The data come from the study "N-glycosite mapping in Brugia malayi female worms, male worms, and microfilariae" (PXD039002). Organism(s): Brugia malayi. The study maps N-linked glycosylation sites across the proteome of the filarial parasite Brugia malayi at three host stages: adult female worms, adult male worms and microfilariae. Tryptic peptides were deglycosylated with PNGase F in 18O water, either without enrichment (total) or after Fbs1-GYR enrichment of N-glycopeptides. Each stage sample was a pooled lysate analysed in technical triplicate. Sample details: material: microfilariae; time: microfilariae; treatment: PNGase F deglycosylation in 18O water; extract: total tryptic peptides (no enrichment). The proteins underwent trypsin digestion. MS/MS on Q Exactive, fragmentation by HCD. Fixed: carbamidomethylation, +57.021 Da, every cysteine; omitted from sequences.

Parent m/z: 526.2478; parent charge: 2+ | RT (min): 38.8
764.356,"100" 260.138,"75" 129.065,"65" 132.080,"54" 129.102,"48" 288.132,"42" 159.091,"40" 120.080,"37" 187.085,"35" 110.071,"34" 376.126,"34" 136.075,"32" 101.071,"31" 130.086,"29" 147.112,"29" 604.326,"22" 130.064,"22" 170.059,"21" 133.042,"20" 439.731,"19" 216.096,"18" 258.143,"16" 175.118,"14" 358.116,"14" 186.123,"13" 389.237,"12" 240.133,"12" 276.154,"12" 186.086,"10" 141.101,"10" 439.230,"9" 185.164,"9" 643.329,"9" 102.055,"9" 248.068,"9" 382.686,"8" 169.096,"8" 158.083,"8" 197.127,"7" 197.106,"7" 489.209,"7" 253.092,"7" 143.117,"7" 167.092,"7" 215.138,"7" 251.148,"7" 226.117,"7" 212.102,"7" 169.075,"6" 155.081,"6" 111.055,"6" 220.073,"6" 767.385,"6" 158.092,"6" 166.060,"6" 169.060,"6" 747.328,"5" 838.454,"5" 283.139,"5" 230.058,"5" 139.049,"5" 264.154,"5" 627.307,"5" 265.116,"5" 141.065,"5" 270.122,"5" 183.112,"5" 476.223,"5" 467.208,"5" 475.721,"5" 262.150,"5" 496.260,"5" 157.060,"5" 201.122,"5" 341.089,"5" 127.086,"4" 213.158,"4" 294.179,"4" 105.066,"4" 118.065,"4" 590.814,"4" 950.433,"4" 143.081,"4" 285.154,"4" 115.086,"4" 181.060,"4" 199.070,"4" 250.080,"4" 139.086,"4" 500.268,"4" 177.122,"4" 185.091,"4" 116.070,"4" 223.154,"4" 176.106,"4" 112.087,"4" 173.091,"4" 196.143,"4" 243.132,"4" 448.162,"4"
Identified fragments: [(764.36, "y6"), (260.14, "a2"), (129.10, "y1-H2O"), (288.13, "b2"), (159.09, "imm W"), (376.13, "internal-CSQ"), (101.07, "imm Q"), (130.09, "y1-NH3"), (147.11, "y1"), (604.33, "y5"), (133.04, "imm C(cam)"), (258.14, "y2-H2O"), (358.12, "internal-CSQ-H2O"), (389.24, "y3"), (276.15, "y2"), (102.06, "imm E"), (489.21, "internal-CSQL"), (747.33, "y6-NH3"), (270.12, "b2-H2O"), (476.22, "y7²⁺ 13C"), (467.21, "y7-NH3²⁺"), (475.72, "y7²⁺"), (950.43, "y7"), (500.27, "y4-NH3"), (448.16, "b3")]
Peptide call: TWCSQLEK
Probability correct: 99%
Molecular formula: C45H70N12O15S
Precursor error: +0.6 ppm
Share of listed intensity explained: 44%
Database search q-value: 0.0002
Source protein: BMA-RPN-3 (bma-rpn-3, A0A0J9Y767)
Protein's organism: Brugia malayi
Neutral mass: 1050.481 Da
Stretches of unproven order: S4-Q5